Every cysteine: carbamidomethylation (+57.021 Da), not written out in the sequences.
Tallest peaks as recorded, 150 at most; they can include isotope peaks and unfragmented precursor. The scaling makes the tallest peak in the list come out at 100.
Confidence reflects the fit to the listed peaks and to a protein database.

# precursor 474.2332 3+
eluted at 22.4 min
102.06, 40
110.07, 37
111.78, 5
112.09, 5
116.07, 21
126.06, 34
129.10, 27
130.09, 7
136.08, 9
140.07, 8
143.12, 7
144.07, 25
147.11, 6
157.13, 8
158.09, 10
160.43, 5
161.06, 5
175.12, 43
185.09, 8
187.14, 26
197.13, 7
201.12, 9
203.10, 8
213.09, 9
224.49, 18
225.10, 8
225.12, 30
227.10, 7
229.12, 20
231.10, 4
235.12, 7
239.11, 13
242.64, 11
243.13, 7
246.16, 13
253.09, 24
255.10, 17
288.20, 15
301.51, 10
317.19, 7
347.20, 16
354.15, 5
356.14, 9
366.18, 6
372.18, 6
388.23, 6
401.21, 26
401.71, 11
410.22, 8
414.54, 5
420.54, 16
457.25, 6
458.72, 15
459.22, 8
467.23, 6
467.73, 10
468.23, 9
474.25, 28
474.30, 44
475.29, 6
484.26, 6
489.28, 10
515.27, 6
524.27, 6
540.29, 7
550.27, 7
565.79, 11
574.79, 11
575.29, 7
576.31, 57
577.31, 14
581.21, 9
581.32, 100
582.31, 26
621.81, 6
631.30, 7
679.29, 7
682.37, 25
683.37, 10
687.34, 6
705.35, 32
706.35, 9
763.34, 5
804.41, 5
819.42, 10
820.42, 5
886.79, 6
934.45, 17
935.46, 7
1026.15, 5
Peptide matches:
  [+42.0106]-TETIDHTPHTAR, 0.99
Modifications: acetylation on the N-terminus
Monoisotopic mass: 1419.6743 Da
Mass error: +2.5 ppm
Matched intensity: 56%
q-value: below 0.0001
Marked peaks: 175.12 [y(1) +R], 246.16 [y(2) +A], 347.20 [y(3) +T], 484.26 [y(4) +H], 242.64 [y(4)^2], 581.32 [y(5) +P], 682.37 [y(6) +T], 819.42 [y(7) +H], 410.22 [y(7)^2], 934.45 [y(8) +D], 467.73 [y(8)^2], 524.27 [y(9)^2 +I], 574.79 [y(10)^2 +T], 144.07 [b(1) +[+42.0106]-T], 158.09 [y(1)-17], 467.23 [y(4)-17], 401.21 [y(7)-18^2], 458.72 [y(8)-18^2], 459.22 [y(8)-17^2], 515.27 [y(9)-18^2], 565.79 [y(10)-18^2], 255.10 [b(2)-18], 356.14 [b(3)-18], 116.07 [a(1)], 201.12 [internal ID-28], 203.10 [internal ET-28], 213.09 [internal ET-18], 225.10 [internal DH-28], 229.12 [internal ID], 231.10 [internal ET], 235.12 [internal PH], 239.11 [internal HT], 253.09 [internal DH], 366.18 [internal IDH], 102.06 [immonium E], 110.07 [immonium H], 112.09 [immonium R-17], 243.13 [y(4)^2 isotope], 401.71 [y(7)-18^2 isotope], 468.23 [y(8)^2 isotope], 575.29 [y(10)^2 isotope], 582.31 [y(5) isotope], 683.37 [y(6) isotope], 820.42 [y(7) isotope], 935.46 [y(8) isotope]

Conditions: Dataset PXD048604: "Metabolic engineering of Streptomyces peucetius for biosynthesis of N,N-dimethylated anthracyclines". The sample under study is from Streptomyces peucetius subsp. caesius. Digest: trypsin. Mass spectrometer: Q Exactive HF. Fragmentation method: HCD.